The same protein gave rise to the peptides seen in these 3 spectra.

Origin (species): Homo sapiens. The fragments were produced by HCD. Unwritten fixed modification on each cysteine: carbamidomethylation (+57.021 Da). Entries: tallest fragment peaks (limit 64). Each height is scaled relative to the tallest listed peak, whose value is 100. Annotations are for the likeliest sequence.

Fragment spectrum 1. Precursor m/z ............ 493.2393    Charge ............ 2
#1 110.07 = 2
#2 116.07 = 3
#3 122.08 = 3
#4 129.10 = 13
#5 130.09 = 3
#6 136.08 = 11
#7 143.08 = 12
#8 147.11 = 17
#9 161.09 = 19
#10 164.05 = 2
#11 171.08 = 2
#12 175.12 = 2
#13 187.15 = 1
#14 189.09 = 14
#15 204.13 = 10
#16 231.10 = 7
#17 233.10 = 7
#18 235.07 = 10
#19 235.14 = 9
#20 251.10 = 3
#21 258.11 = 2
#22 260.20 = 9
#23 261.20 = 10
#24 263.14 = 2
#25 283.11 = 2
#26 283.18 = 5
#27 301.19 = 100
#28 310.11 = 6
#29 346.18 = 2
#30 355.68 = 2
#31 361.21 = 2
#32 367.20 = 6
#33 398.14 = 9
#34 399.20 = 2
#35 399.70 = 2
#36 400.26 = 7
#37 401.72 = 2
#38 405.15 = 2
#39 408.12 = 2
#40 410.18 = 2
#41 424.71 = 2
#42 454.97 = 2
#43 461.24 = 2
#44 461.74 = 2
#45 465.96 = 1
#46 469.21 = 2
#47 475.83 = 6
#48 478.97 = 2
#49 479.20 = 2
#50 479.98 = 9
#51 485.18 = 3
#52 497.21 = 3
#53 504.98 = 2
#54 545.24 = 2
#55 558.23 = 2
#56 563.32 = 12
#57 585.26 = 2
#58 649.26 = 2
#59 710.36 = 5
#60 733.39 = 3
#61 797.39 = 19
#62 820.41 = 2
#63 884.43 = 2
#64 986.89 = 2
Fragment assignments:
y1 +K	147.11
y2 +G	204.13
y3 +P	301.19
y4 +V	400.26
y5 +Y	563.32
y6 +M(ox)	710.36
y6^2	355.68
y7 +S	797.39
y7^2	399.20
y8 +S	884.43
b2 +TS	189.09
y1-18	129.10
y1-17	130.09
y3-18	283.18
y7-64	733.39
y7-64^2	367.20
b2-18	171.08
b3-18	258.11
b4-18	405.15
a2	161.09
prec-64^2	461.24
internal-SM(ox)	235.07
internal-YV-28	235.14
internal-YV	263.14
internal-SM(ox)Y	398.14
internal-M(ox)YV	410.18
internal-SM(ox)YV	497.21
imm Y	136.08
Sequence: TSSM(ox)YVPGK (prob. 99%)

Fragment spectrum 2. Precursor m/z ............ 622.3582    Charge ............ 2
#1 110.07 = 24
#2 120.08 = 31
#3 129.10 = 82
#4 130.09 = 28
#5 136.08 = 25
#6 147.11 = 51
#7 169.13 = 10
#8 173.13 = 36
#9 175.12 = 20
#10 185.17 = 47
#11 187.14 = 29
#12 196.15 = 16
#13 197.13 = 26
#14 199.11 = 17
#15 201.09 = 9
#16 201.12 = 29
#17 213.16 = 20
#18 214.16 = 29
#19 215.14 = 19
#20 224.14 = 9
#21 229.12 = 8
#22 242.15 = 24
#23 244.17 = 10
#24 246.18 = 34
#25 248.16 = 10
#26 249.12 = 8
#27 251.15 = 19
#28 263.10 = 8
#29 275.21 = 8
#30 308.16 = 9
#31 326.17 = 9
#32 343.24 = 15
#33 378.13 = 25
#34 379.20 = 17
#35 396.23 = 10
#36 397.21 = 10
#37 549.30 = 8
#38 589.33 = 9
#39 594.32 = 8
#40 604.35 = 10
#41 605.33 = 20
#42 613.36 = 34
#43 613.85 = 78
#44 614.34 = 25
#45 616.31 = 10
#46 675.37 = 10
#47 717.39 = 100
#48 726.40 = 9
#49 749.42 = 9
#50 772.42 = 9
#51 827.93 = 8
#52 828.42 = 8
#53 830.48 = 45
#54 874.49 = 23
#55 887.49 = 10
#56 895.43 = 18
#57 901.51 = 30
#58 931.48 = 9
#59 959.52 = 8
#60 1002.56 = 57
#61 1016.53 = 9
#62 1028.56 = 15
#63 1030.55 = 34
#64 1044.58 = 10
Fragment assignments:
y1 +K	147.11
y6	589.33
y8 +GA	717.39
y9 +L	830.48
y10 +A	901.51
y11 +T	1002.56
b2 +QL	242.15
y1-18	129.10
y1-17	130.09
y2-17	201.12
b2-18	224.14
b3-17	326.17
b4-18	396.23
b4-17	397.21
a2	214.16
prec-18^2	613.36
Sequence: QLTALGAAQATAK (prob. 99%)

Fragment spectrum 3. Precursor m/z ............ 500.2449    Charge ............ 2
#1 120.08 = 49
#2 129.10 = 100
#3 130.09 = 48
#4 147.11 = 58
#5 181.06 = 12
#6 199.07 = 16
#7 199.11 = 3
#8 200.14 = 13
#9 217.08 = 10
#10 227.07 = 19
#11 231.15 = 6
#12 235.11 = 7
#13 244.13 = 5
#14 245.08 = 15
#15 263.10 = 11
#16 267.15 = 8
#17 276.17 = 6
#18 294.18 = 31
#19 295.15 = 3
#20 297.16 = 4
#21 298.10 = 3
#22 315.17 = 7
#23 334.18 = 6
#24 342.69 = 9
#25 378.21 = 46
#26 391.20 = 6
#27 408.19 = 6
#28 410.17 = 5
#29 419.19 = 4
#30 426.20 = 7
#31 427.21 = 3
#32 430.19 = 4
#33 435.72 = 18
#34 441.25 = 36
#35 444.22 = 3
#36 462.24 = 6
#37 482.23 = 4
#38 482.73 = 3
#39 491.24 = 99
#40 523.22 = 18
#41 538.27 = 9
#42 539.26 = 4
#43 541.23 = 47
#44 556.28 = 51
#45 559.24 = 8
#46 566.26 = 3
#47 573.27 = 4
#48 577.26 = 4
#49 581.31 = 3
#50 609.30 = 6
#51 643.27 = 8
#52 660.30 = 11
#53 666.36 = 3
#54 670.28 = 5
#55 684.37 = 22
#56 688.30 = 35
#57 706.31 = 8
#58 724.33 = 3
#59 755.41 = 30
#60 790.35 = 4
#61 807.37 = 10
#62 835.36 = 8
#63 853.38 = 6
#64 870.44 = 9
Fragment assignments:
y1 +K	147.11
y2 +F	294.18
y3 +F	441.25
y4 +D	556.28
y5 +K	684.37
y5^2	342.69
y6 +A	755.41
y6^2	378.21
y7 +D	870.44
y7^2	435.72
b2 +ED	245.08
b4 +AK	444.22
b5 +D	559.24
b6 +F	706.31
b7 +F	853.38
y1-18	129.10
y1-17	130.09
y2-18	276.17
y4-18	538.27
y5-18	666.36
y5-17^2	334.18
y7-17^2	427.21
b2-18	227.07
b3-18	298.10
b4-18	426.20
b5-18	541.23
b6-18	688.30
b7-18	835.36
a2	217.08
prec-18^2	491.24
internal-AK	200.14
internal-DF-28	235.11
internal-KD	244.13
internal-DF	263.10
internal-FF-28	267.15
internal-FF	295.15
internal-DAK	315.17
internal-KDF	391.20
internal-DFF	410.17
internal-DAKD	430.19
internal-AKDF	462.24
imm F	120.08
Sequence: EDAKDFFK (prob. 99%)

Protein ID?
Prefoldin subunit 5 (PFDN5, Q99471).

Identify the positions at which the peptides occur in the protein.
TSSMYVPGK (67-75), EDAKDFFK (97-104), QLTALGAAQATAK (141-153).

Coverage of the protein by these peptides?
Of 154 residues, they cover 30 (19%).